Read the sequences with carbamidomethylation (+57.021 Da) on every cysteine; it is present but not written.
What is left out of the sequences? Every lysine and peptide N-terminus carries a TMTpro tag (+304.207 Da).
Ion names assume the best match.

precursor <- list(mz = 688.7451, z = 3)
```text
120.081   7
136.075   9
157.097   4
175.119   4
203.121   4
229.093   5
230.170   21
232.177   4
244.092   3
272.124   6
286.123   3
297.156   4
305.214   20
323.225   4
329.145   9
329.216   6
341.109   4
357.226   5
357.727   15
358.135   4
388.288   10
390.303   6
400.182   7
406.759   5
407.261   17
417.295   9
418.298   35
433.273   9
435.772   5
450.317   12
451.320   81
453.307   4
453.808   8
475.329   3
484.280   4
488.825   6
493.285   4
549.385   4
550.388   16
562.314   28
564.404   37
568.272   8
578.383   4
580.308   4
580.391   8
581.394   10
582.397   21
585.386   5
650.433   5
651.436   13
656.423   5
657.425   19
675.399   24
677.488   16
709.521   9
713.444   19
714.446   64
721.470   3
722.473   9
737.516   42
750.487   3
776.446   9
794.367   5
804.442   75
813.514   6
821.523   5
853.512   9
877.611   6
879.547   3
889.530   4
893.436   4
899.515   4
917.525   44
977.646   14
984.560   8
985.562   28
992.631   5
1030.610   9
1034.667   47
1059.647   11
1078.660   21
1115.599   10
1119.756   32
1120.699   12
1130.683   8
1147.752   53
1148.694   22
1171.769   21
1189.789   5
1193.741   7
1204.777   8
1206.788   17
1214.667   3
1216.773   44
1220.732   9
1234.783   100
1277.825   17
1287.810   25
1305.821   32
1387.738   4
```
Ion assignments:
y1 +K: 451.320
y2 +L: 564.404
y3 +L: 677.488
b1 +Q: 433.273
b2 +E: 562.314
b3 +L: 675.399
b4 +E: 804.442
b5 +L: 917.525
b6 +L: 1030.610
b9 +NNE: 1387.738
y7-NH3: 1130.683
b5-H2O: 899.515
a4: 776.446
a5: 889.530
internal-NNE: 358.135
cleaved tag: 305.214
Candidates: {"QELELLNNELLK": 0.99}
PTMs: only the fixed ones | Molecular formula: C80[13C]14H160N18[15N]4O28 | Calculated mass: 2063.2124 Da | Mass error: +0.5 ppm | Share of listed intensity explained: 25% | Backbone bonds with an ion: 9 of 11 | From protein: Angiopoietin-related protein 2 (Angptl2, Q9R045) | Residues: 87-98 | Taxon: Mus musculus | Neutral mass: 2063.213 Da | Residues the ladder does not order: N7-E9

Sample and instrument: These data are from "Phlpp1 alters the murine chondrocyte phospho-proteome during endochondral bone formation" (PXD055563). The sample was taken from Mus musculus. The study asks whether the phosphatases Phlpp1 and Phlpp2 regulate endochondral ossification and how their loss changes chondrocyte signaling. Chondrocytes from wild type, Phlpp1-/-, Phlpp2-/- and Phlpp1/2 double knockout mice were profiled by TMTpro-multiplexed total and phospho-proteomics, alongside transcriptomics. Recorded for this sample: material: chondrocytes; extract: total protein (unenriched); fraction: 03. Cleaved with trypsin. These spectra were measured on Orbitrap Fusion Lumos.